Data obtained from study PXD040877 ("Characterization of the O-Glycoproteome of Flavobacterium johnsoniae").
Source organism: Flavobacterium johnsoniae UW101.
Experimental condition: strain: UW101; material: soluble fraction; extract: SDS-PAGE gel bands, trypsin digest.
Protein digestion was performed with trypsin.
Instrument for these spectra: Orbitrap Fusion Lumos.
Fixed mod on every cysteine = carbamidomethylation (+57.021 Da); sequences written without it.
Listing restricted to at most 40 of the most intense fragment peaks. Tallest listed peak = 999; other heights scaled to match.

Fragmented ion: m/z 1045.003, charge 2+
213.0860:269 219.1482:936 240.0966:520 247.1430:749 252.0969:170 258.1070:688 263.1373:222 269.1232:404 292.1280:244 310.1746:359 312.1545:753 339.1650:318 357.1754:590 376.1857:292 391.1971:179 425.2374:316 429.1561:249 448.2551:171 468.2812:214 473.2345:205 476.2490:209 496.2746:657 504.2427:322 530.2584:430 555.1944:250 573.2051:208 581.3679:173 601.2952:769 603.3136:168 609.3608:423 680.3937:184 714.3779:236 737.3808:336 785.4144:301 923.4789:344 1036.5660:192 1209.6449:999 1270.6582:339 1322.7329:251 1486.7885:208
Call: [+26.0157]-NQCSGFVYAISVADQYIK (prob. 0.40)
Assigned peaks:
213.0860 269 n/a
219.1482 936 n/a
240.0966 520 n/a
247.1430 749 n/a
252.0969 170 b2-NH3
258.1070 688 n/a
263.1373 222 n/a
269.1232 404 b2
292.1280 244 n/a
310.1746 359 n/a
312.1545 753 n/a
339.1650 318 n/a
357.1754 590 n/a
376.1857 292 n/a
391.1971 179 n/a
425.2374 316 n/a
429.1561 249 b3
448.2551 171 n/a
468.2812 214 n/a
473.2345 205 n/a
476.2490 209 n/a
496.2746 657 n/a
504.2427 322 n/a
530.2584 430 n/a
555.1944 250 b5-H2O
573.2051 208 b5
581.3679 173 n/a
601.2952 769 n/a
603.3136 168 n/a
609.3608 423 n/a
680.3937 184 n/a
714.3779 236 n/a
737.3808 336 y6
785.4144 301 n/a
923.4789 344 y8
1036.5660 192 y9
1209.6449 999 n/a
1270.6582 339 y11
1322.7329 251 n/a
1486.7885 208 n/a